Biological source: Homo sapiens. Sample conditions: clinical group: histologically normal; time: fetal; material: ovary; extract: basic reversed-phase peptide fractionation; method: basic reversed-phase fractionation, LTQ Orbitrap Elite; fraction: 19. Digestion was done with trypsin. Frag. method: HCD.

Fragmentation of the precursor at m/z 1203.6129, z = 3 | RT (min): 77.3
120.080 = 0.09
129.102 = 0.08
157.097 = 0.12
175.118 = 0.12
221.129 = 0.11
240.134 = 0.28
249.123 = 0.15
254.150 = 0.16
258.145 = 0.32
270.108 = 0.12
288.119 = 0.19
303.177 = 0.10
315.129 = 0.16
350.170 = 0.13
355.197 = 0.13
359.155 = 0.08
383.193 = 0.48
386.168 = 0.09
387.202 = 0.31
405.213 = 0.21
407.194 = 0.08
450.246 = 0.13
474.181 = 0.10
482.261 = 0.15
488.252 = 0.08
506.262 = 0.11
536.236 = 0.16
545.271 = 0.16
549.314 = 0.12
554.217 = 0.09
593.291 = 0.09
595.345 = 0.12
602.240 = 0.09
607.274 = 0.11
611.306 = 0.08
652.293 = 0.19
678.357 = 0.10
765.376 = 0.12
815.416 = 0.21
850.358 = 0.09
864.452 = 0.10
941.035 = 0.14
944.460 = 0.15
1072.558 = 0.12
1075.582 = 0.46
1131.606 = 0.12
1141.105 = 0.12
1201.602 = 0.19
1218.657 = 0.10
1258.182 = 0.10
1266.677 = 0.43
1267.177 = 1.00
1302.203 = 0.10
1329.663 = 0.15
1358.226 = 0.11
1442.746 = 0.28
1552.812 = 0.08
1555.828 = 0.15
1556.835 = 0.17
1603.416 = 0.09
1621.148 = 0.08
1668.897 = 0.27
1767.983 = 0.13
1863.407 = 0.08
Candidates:
  (carb)-ITFTGEADQAPGVEPGDIVLLLQEKEHEVFQR, probability 99%
PTMs: carbamylation on the N-terminus
Mass error: +0.3 ppm
Order taken from the database: G5-Q9, P11-E14, P15-D17
Annotated peaks:
120.080	imm F
129.102	a1
157.097	b1
175.118	y1
221.129	internal-TF-CO
240.134	b2-H2O
249.123	internal-TF
254.150	internal-PGV
258.145	b2
270.108	internal-PGD
288.119	internal-TGE
303.177	y2
315.129	internal-ADQ
350.170	internal-TFT
359.155	internal-TGEA
383.193	internal-PGVE
386.168	internal-ADQA
387.202	b3-H2O
405.213	b3
407.194	internal-TFTG
450.246	y3
482.261	internal-PGDIV
488.252	b4-H2O
506.262	b4
545.271	b5-H2O
549.314	y4
595.345	internal-PGDIVL
678.357	y5
815.416	y6
941.035	y15++
944.460	y7
1072.558	y8
1075.582	y18++
1131.606	y19-NH3++
1201.602	y9
1266.677	y22++
1267.177	y22++ isotope
1302.203	y23++
1329.663	y10
1442.746	y11
1555.828	y12
1556.835	y12 isotope
1668.897	y13
1767.983	y14